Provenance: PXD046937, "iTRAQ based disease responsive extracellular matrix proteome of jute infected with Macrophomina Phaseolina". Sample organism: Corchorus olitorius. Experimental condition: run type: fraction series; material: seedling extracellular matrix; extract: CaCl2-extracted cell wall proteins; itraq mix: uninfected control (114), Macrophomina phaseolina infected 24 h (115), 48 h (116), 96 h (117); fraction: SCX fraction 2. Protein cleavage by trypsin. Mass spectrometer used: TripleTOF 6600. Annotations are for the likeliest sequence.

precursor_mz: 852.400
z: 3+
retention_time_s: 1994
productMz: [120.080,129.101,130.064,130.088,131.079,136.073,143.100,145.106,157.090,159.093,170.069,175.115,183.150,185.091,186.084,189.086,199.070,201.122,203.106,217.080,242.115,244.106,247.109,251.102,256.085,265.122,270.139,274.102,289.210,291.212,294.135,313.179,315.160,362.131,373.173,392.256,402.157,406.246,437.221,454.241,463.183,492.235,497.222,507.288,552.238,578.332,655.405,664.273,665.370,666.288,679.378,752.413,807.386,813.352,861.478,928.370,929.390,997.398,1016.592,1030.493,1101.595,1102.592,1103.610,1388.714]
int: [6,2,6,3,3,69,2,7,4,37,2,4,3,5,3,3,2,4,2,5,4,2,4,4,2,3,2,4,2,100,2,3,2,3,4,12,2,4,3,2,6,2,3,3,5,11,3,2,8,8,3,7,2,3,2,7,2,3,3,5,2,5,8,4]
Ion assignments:
* 291.21 = y1
* 406.25 = y2
* 507.29 = y3
* 578.33 = y4
* 679.38 = y5
* 437.22 = b2
* 552.24 = b3
* 666.29 = b4
* 813.35 = b5
* 928.37 = b6
* 861.48 = y7-CH4SO
* 454.24 = y7-H2O^2
* 997.40 = b7-H2O
* 189.09 = int. ST
* 199.07 = int. TD-H2O
* 201.12 = int. TV
* 217.08 = int. TD
* 247.11 = int. VM(+15.99)
* 120.08 = imm(F)
* 136.07 = imm(Y)
First choice: (+144.10)-YEDNFDSTSNLTVM(+15.99)VTATDK(+144.10) [almost certain]
Modifications: an iTRAQ 4-plex tag on the N-terminus, oxidation on M14 and an iTRAQ 4-plex tag on K20; Chemical formula: C103[13C]6H171N25[15N]2O41S; Organism: Corchorus olitorius; Measured neutral mass: 2554.178 Da